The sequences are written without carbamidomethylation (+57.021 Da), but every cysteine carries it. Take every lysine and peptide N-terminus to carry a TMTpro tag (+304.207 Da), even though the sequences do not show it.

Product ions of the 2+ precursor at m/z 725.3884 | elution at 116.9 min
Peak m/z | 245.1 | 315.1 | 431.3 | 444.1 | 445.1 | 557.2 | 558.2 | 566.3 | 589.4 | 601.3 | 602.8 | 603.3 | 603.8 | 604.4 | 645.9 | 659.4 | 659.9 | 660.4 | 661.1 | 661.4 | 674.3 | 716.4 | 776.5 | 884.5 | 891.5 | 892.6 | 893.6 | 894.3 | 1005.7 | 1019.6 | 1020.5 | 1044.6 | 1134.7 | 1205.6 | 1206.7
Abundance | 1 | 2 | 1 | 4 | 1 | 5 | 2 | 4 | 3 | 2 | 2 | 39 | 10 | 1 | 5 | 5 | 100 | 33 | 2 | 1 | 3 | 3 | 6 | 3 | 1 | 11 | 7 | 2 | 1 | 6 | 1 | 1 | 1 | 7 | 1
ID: TCPIDQWIL
Assignment confidence: 90%
Mods: only the fixed ones | Explained intensity: 13%
Peak identities: y_3 (431.3); b_2 (566.3); y_5 (674.3); p-18^2 (716.4); b_4 (776.5); y_7 (884.5); b_5 (891.5); b_6 (1019.6); b_6 M+1 (1020.5); b_7 (1205.6); b_7 M+1 (1206.7)

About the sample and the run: This one is from Macaca mulatta. Conditions of this sample: run type: fraction series; material: seminal fluid; mixed conditions: pre-THC, moderate THC, heavy THC and post-discontinuation samples plus pooled reference. Digestion was done with trypsin. Note that the instrument was Orbitrap Fusion. Fragments were measured at unit resolution, so match them within 0.5 m/z.